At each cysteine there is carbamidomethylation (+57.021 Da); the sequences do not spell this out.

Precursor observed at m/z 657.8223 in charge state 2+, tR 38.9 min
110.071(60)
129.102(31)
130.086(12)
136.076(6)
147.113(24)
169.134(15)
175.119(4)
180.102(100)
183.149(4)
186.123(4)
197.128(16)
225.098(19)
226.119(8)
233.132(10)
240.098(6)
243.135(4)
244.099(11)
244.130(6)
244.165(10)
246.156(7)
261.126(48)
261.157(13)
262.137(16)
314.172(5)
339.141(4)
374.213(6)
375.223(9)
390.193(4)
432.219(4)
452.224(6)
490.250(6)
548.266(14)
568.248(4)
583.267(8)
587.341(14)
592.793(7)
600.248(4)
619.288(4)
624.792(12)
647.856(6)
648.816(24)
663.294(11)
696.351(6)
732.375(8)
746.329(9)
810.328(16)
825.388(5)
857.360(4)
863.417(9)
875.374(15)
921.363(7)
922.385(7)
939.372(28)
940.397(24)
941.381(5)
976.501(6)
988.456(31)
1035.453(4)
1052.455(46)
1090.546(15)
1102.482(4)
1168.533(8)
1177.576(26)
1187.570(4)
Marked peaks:
  147.113 y1+
  262.137 y2+
  375.223 y3+
  490.250 y4+
  619.288 y5+
  732.375 y6+
  863.417 y7+
  976.501 y8+
  1090.546 y9+
  1177.576 y10+
  225.098 b2+
  339.141 b3+
  452.224 b4+
  583.267 b5+
  696.351 b6+
  825.388 b7+
  1168.533 b10+
  129.102 y1-H2O+
  130.086 y1-NH3+
  244.130 y2-H2O+
  648.816 precursor-H2O++
  110.071 immonium H
Peptide: HSNLMLEDLDK (0.99)
Modifications: none | Chemical formula: C55H91N15O20S | Calculated monoisotopic mass: 1313.6286 Da | Error: +1.1 ppm | Cleavages seen: 10 of 10 | Neutral mass: 1313.630 Da | Order not fixed by the main ion series: none

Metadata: Organisms in this study: Homo sapiens and Mus musculus. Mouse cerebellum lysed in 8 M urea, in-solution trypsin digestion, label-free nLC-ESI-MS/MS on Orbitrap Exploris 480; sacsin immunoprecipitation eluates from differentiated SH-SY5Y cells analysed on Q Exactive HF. The protease here was trypsin. Fragmentation used: HCD.